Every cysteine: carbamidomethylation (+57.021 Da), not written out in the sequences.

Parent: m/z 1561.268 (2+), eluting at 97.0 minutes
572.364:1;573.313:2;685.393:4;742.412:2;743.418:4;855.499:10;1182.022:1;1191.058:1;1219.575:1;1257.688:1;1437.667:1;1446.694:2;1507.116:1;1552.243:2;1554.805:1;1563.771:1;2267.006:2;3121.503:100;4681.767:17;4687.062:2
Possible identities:
1. MVILDIGLPTGFEPENSDLEM(+15.99)LTNSVDR - 60%
Matched peaks:
572.364:1 none;573.313:2 none;685.393:4 b6;742.412:2 b7;743.418:4 none;855.499:10 b8;1182.022:1 none;1191.058:1 none;1219.575:1 none;1257.688:1 b12;1437.667:1 none;1446.694:2 none;1507.116:1 none;1552.243:2 precursor-H2O²⁺;1554.805:1 none;1563.771:1 none;2267.006:2 y20;3121.503:100 precursor;4681.767:17 none;4687.062:2 none

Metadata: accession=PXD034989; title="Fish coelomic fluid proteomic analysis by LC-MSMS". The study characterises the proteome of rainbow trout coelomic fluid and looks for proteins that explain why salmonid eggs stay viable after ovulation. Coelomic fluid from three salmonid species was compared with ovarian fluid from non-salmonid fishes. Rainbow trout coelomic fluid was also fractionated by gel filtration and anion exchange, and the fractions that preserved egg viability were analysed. The digest was prepared with trypsin. Spectra were acquired on timsTOF Pro.